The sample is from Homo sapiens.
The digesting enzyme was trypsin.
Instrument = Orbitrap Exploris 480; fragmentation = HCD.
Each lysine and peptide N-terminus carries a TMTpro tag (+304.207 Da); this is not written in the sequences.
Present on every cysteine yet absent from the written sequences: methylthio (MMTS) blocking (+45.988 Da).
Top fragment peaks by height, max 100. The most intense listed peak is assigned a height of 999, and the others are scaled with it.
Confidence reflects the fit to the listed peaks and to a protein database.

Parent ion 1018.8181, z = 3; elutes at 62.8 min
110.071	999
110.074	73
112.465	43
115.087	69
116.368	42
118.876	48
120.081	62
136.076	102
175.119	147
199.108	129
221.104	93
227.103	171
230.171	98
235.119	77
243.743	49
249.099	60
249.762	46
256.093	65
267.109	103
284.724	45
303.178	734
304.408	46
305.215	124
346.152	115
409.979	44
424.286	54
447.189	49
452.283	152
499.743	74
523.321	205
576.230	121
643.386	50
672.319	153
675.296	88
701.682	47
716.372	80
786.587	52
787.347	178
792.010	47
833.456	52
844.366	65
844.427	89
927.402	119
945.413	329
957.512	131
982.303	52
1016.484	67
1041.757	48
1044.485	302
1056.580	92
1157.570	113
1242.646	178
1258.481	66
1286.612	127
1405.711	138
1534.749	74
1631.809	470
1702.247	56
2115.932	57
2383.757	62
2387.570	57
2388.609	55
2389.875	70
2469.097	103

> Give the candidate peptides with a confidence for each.
1. FACN[Deamidated]GTVIEHPEYGEVIQLQGDQR | 0.99

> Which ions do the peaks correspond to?
110.071  H immonium
303.178  y2
1631.809  y14
945.413  b6
1044.485  b7
523.321  b2
1242.646  y11
787.347  b4
227.103  int PE
672.319  b3
452.283  b1
175.119  y1
1405.711  y12
957.512  y8
199.108  int PE-CO
1286.612  b9
305.215  cleaved tag
576.230  int PEYGE
927.402  b6-H2O
1157.570  b8
267.109  int EH
136.076  Y immonium
1056.580  y9
844.427  y7
675.296  int PEYGEV
716.372  y6
235.119  int HP
1534.749  y13
1016.484  a7
844.366  b5
120.081  F immonium
249.099  int EH-H2O
424.286  a1
447.189  int PEYG

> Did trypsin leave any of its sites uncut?
No missed sites.

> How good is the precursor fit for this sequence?
The theoretical m/z is 1018.8255, which gives an error of -7.3 ppm.